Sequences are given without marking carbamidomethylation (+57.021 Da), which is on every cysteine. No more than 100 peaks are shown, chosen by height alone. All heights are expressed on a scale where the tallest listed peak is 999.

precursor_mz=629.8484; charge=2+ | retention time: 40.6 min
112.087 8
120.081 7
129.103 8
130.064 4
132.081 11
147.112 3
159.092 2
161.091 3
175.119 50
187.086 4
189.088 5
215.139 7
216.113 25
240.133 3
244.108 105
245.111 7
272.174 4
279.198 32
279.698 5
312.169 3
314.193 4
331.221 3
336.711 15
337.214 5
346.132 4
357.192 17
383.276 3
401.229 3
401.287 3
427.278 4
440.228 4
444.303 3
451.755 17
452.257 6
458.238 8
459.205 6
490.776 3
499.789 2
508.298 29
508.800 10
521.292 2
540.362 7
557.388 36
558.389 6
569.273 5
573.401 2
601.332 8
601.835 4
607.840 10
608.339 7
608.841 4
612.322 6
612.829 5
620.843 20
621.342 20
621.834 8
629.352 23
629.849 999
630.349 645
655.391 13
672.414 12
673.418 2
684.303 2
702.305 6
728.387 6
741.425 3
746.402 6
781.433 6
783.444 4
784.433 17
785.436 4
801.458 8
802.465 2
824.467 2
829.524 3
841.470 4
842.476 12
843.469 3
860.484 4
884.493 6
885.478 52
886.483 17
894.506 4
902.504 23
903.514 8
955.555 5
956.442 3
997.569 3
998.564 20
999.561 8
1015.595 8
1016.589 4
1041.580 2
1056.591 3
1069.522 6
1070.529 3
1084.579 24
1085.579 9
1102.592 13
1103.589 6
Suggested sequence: GWITEDLIRR
ID confidence: 0.99
Next best: nothing close
Monoisotopic mass: 1257.6830 Da | Order not shown by the fragments: none
Ions assigned: 175.119 y1, 331.221 y2, 444.303 y3, 557.388 y4, 672.414 y5, 336.711 y5++, 801.458 y6, 401.229 y6++, 902.504 y7, 451.755 y7++, 1015.595 y8, 508.298 y8++, 601.332 y9++, 244.108 b2, 357.192 b3, 458.238 b4, 702.305 b6, 1084.579 b9, 314.193 y2-NH3, 427.278 y3-NH3, 540.362 y4-NH3, 655.391 y5-NH3, 783.444 y6-H2O, 784.433 y6-NH3, 884.493 y7-H2O, 885.478 y7-NH3, 997.569 y8-H2O, 998.564 y8-NH3, 499.789 y8-NH3++, 440.228 b4-H2O, 569.273 b5-H2O, 684.303 b6-H2O, 216.113 a2, 1056.591 a9, 620.843 parent-H2O++, 629.849 parent++, 215.139 int IT, 383.276 int LIR, 112.087 imm(R-NH3), 159.092 imm(W), 245.111 b2 iso1, 337.214 y5++ iso1, 452.257 y7++ iso1, 508.800 y8++ iso1, 558.389 y4 iso1, 601.835 y9++ iso1, 621.342 parent-H2O++ iso1, 630.349 parent++ iso1, 673.418 y5 iso1, 785.436 y6-NH3 iso1, 802.465 y6 iso1, 886.483 y7-NH3 iso1, 903.514 y7 iso1, 999.561 y8-NH3 iso1, 1085.579 b9 iso1

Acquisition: The technique used to fragment the peptides was HCD. Source: synthetic peptides.